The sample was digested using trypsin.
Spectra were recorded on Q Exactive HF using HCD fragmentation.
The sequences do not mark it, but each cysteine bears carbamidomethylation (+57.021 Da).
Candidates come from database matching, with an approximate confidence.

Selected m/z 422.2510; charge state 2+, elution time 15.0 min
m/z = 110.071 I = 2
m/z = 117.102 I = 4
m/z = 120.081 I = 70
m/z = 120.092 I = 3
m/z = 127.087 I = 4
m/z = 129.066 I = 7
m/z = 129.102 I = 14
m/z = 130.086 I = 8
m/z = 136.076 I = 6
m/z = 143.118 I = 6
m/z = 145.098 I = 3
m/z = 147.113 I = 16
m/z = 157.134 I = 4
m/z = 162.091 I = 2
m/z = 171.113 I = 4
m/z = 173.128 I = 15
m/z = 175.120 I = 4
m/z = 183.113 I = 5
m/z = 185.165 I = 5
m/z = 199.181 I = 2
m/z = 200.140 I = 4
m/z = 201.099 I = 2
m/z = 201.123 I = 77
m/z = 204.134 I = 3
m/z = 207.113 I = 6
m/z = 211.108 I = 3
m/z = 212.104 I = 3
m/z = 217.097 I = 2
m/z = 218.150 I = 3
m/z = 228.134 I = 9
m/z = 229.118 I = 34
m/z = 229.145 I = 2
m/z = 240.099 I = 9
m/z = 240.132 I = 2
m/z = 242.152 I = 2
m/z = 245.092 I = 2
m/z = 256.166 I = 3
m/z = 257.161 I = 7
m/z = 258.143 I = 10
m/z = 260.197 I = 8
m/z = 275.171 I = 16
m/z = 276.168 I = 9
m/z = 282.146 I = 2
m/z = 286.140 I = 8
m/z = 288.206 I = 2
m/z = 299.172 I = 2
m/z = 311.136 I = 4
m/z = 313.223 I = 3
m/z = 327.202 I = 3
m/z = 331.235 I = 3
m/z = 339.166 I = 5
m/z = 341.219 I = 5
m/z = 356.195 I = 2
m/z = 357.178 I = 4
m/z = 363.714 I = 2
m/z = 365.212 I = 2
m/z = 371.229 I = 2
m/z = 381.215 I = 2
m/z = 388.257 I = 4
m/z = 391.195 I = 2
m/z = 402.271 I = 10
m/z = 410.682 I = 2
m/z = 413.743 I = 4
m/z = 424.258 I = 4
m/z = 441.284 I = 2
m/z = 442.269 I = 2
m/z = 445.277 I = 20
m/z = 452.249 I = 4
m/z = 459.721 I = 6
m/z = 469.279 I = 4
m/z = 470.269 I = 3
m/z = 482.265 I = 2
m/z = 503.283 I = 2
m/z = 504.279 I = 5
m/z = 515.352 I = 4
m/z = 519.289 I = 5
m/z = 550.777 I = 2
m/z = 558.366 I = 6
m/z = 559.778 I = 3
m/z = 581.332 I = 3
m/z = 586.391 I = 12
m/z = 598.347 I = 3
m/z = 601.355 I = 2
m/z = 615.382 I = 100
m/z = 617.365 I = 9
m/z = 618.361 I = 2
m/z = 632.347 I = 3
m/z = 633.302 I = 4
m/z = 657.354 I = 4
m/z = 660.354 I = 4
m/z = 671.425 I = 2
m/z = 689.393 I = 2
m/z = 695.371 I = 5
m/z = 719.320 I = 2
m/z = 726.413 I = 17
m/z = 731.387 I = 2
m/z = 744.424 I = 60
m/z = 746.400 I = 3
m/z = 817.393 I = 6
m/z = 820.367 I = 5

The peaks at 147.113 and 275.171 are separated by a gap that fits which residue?
A gap of 128.058 fits glutamine (Q), residue mass 128.059.

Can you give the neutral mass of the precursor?
842.487 Da; that is (m/z − 1.00728) times 2.

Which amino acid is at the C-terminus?
That is lysine (K).

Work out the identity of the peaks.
{"y1-18": 129.102, "y1-17": 130.086, "internal GL-28": 143.118, "y1": 147.113, "internal GL": 171.113, "a2": 201.123, "b2-18": 211.108, "internal GLG": 228.134, "b2": 229.118, "internal LQ": 242.152, "y2-18": 257.161, "a3": 258.143, "y2": 275.171, "b3": 286.140, "internal GLQ": 299.172, "internal GLGL": 341.219, "internal EGLG": 357.178, "y7-18^2": 363.714, "y3-17": 371.229, "b4-18": 381.215, "y3": 388.257, "y4": 445.277, "y5": 558.366, "y6": 615.382, "y7-18": 726.413, "y7": 744.424}

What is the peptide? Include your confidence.
VEGLGLQK
Certainty: 99%

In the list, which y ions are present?
y1, y2, y3, y4, y5, y6 and y7.

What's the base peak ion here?
That's y6 at m/z 615.382, in other words the last 6 residues (GLGLQK), charge 1+.